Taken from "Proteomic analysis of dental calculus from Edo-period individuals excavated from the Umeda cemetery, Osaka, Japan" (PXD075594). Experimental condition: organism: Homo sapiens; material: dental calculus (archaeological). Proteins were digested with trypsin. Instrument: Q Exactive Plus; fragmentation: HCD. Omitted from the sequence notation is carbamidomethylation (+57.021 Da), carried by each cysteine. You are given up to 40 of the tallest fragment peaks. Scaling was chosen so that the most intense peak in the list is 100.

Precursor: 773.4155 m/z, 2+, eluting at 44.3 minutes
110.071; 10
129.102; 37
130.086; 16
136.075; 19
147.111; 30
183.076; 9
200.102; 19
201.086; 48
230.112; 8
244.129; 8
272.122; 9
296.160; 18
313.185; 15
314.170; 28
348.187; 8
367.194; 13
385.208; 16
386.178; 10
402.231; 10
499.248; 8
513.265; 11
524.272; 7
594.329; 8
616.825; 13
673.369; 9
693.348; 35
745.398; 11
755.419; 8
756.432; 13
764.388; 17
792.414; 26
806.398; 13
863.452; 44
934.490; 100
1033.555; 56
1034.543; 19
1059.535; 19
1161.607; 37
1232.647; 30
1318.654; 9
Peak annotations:
m/z 147.111: y1
m/z 693.348: y6
m/z 792.414: y7
m/z 863.452: y8
m/z 934.490: y9
m/z 1033.555: y10
m/z 1161.607: y11
m/z 1232.647: y12
m/z 616.825: y12++
m/z 673.369: y13++
m/z 201.086: b2
m/z 314.170: b3
m/z 385.208: b4
m/z 513.265: b5
m/z 129.102: y1-H2O
m/z 130.086: y1-NH3
m/z 183.076: b2-H2O
m/z 296.160: b3-H2O
m/z 367.194: b4-H2O
m/z 200.102: internal AQ
m/z 313.185: internal IAQ
Interpretation: EAIAQVAAVSSRSEK (99%)
Elemental formula: C64H112N20O24 | Precursor mass error: +0.4 ppm | Cleavages seen: 9 of 14 | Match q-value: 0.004 | Neutral mass: 1544.816 Da | Order not shown by the fragments: E1-A2, S10-E14